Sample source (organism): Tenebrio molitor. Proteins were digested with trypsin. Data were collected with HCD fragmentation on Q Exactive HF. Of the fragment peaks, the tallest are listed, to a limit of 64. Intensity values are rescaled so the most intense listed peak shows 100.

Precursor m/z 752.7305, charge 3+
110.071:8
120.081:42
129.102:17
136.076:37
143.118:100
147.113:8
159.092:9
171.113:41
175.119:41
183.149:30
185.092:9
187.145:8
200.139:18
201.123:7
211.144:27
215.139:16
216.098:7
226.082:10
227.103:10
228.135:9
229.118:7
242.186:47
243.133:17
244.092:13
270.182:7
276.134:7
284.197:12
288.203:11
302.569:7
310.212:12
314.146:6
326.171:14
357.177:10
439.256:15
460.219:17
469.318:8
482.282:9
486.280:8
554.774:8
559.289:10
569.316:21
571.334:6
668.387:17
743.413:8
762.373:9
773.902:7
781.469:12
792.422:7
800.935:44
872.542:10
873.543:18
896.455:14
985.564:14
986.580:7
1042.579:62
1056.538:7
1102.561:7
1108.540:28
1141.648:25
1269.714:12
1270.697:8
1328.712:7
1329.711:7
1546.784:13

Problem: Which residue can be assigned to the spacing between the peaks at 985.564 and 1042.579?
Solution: The separation is 57.015, consistent with glycine (G) at residue mass 57.021.

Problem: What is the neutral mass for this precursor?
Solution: 2255.170 Da, calculated as (m/z − 1.00728) × 3.

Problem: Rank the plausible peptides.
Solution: AVLENEPSFQVGGFIVSH(+57.02)LR
Match confidence: 90%

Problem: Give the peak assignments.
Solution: y_1 = 175.119; y_2 = 288.203; y_3 = 482.282; y_4 = 569.316; y_5 = 668.387; y_6 = 781.469; y_8 = 985.564; y_9 = 1042.579; y_10 = 1141.648; y_10^2 = 571.334; y_11 = 1269.714; y_14^2 = 800.935; b_2 = 171.113; b_3 = 284.197; y_14-NH3^2 = 792.422; a_2 = 143.118; internal-PS = 185.092; internal-QV-CO = 200.139; internal-LE-CO = 215.139; internal-EN-CO = 216.098; internal-EN-H2O = 226.082; internal-EP = 227.103; internal-QV = 228.135; internal-LE = 243.133; internal-EN = 244.092; internal-FQ = 276.134; internal-LEN = 357.177; internal-PSFQ = 460.219; internal-PSFQV = 559.289; H immonium = 110.071; F immonium = 120.081

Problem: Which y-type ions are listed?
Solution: y1, y2, y3, y4, y5, y6, y8, y9, y10, y11 and y14.

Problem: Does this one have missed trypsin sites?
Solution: There are none.

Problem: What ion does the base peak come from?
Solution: What appears at m/z 143.118 is a_2, namely the first 2 residues (AV), charge 1+, minus CO.

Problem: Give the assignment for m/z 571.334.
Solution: That peak, m/z 571.334, is y_10^2: the last 10 residues (VGGFIVSHLR), charge 2+.